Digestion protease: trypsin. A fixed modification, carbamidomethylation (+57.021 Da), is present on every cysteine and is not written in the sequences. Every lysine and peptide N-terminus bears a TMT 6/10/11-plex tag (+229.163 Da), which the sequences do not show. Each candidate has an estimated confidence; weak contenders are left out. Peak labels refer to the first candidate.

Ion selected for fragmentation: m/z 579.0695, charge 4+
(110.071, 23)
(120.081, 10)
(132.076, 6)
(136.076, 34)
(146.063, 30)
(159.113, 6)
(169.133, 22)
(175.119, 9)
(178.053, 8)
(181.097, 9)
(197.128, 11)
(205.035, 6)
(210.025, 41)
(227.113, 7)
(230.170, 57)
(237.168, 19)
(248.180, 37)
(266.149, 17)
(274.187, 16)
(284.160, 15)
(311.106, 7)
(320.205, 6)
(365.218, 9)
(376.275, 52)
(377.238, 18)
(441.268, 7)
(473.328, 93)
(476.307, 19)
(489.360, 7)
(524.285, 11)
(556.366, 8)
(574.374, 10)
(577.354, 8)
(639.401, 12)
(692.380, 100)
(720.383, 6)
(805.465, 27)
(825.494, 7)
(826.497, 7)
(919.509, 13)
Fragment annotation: 120.081 = immonium F | 136.076 = immonium Y | 169.133 = int PV-CO | 197.128 = int PV | 230.170 = cleaved tag | 237.168 = y2++ | 266.149 = int PVS-H2O | 284.160 = int PVS | 311.106 = int YM(ox) | 376.275 = y1 | 377.238 = b1 | 473.328 = y2 | 476.307 = b2 | 556.366 = y3-H2O | 574.374 = y3 | 577.354 = b3 | 692.380 = b4 | 805.465 = b5 | 919.509 = b6
Call: FVTDLNQPVSVYM(ox)TPK 99%
Formula: C100[13C]8H171N21[15N]2O30S
Theoretical neutral mass: 2312.2492 Da
Explained intensity: 67%
Cleavages seen: 9 of 15